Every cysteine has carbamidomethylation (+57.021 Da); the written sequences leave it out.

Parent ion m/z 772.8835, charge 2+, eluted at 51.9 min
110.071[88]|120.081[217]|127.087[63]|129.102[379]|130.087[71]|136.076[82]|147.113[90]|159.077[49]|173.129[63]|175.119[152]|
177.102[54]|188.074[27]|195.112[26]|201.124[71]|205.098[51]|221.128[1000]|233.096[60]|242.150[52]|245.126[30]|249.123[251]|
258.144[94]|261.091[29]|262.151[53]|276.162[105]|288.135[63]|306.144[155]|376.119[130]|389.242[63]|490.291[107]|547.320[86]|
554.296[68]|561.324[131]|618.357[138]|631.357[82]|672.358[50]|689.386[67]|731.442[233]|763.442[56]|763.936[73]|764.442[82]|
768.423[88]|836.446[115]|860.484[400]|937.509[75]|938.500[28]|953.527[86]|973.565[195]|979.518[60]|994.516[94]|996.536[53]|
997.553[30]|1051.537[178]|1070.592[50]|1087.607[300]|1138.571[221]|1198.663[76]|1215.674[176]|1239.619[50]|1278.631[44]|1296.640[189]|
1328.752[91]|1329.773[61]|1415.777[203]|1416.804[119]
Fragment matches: {"147.11": "y1 +K", "389.24": "y3 +IE", "490.29": "y4 +T", "561.32": "y5 +A", "689.39": "y6 +Q", "836.45": "y7 +F", "937.51": "y8 +T", "994.52": "y9 +G", "1051.54": "y10 +G", "1138.57": "y11 +S", "1239.62": "y12 +T", "1296.64": "y13 +G", "249.12": "b2 +TF", "306.14": "b3 +G", "129.10": "y1-H2O", "130.09": "y1-NH3", "258.14": "y2-H2O", "672.36": "y6-NH3", "1278.63": "y13-H2O", "288.14": "b3-H2O", "221.13": "a2", "159.08": "internal GT", "177.10": "internal FG-CO", "205.10": "internal FG", "120.08": "Imm-F"}
Peptide candidates:
#1 TFGTSGGTFQATIEK [99%]
Mods: none
Monoisotopic mass: 1543.7518 Da
Precursor error: +0.4 ppm
Matched intensity: 50%
Cleavages seen: 12 of 14
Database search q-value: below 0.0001

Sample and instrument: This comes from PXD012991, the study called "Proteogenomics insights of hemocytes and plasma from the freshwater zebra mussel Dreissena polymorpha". This one is from Dreissena polymorpha. Protease for the digest: trypsin. Data acquired on Q Exactive.